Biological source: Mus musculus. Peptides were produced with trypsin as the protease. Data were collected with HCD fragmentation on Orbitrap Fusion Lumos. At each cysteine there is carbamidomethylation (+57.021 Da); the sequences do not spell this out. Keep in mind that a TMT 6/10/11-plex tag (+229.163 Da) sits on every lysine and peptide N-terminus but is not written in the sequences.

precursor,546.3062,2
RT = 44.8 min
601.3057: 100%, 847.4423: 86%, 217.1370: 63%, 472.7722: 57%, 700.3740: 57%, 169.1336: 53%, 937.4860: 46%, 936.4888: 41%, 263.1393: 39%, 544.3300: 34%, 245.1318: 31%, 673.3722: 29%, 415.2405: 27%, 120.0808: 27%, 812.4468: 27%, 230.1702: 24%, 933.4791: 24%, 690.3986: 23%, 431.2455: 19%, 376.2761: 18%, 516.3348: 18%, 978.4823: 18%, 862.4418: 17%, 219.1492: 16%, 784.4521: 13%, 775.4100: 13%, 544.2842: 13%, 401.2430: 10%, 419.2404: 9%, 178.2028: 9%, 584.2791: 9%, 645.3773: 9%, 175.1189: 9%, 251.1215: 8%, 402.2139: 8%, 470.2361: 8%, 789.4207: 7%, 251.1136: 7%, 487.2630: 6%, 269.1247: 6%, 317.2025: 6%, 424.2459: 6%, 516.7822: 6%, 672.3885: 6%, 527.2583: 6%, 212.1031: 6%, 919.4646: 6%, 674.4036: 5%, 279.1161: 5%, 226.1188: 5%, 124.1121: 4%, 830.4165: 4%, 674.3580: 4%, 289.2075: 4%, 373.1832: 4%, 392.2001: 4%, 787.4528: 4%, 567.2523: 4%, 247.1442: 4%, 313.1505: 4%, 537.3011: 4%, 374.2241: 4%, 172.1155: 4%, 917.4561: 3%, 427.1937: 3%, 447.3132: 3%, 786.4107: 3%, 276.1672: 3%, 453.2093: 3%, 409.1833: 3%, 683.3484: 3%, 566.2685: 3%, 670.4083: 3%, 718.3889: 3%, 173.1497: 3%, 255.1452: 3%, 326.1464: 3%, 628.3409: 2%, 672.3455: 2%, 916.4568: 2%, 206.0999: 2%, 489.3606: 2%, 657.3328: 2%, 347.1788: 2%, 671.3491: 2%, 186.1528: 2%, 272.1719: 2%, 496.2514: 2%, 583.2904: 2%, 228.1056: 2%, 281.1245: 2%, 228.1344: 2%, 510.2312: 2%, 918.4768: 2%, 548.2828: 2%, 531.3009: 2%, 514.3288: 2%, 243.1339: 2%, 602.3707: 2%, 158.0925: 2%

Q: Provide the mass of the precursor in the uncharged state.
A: By the relation M = (m/z − 1.00728) × 2, M is 1090.598 Da.

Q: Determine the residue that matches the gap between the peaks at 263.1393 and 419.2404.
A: The step is 156.1011; arginine (R) has residue mass 156.1011 and matches it.

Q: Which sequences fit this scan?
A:
1. SGGIERPF - high

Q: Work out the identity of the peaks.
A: 120.0808: imm. F; 228.1344: int(GGI); 230.1702: tag ion; 263.1393: y2; 289.2075: a1; 317.2025: b1; 374.2241: b2; 402.2139: y3-NH3; 415.2405: b6++; 419.2404: y3; 431.2455: b3; 516.3348: a4; 537.3011: precursor-H2O++; 544.3300: b4; 548.2828: y4; 645.3773: a5; 673.3722: b5; 700.3740: y6-H2O; 718.3889: y6; 775.4100: y7; 812.4468: b6-NH3

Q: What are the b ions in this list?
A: b1, b2, b3, b4, b5 and b6.

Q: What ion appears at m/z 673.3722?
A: That peak, m/z 673.3722, is b5: the first 5 residues (SGGIE), charge 1+.

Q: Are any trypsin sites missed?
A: Zero.